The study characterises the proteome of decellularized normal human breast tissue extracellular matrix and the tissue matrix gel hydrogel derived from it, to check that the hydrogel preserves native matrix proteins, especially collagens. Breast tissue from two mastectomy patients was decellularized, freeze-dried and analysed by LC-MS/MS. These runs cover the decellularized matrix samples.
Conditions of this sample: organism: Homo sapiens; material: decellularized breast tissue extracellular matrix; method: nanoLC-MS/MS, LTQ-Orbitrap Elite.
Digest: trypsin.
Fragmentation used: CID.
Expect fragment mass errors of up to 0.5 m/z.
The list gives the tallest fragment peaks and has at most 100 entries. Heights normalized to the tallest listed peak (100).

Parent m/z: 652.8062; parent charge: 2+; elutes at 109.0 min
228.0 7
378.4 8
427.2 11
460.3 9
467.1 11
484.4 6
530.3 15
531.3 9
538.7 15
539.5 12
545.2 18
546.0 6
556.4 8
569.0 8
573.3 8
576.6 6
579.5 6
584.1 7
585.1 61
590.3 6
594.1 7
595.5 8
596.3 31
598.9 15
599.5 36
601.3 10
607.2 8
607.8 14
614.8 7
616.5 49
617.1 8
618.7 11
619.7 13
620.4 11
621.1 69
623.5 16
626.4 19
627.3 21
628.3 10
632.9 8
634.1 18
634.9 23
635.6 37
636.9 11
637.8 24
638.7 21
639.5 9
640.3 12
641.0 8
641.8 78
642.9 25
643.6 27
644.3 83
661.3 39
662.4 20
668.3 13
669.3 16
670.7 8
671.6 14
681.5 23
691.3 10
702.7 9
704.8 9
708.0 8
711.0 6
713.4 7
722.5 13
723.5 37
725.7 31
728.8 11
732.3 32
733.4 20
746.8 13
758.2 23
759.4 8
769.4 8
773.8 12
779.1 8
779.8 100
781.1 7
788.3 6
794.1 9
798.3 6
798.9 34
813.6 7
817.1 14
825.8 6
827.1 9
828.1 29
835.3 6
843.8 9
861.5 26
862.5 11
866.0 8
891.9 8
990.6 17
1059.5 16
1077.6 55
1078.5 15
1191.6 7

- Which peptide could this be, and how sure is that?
  INSEEAPWSSGK
Certainty: 99%
Other contenders: none found

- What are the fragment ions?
  * 1077.6 = y10
* 661.3 = y6
* 732.3 = y7
* 596.3 = y11^2
* 861.5 = y8
* 627.3 = b6-NH3
* 662.4 = y6 iso1
* 733.4 = y7 iso1
* 626.4 = b6-H2O
* 990.6 = y9
* 1078.5 = y10 iso1
* 427.2 = b4-NH3
* 862.5 = y8 iso1
* 628.3 = b6-NH3 iso1
* 573.3 = b5
* 378.4 = y4
* 713.4 = a7
* 1191.6 = y11

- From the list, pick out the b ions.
  b5.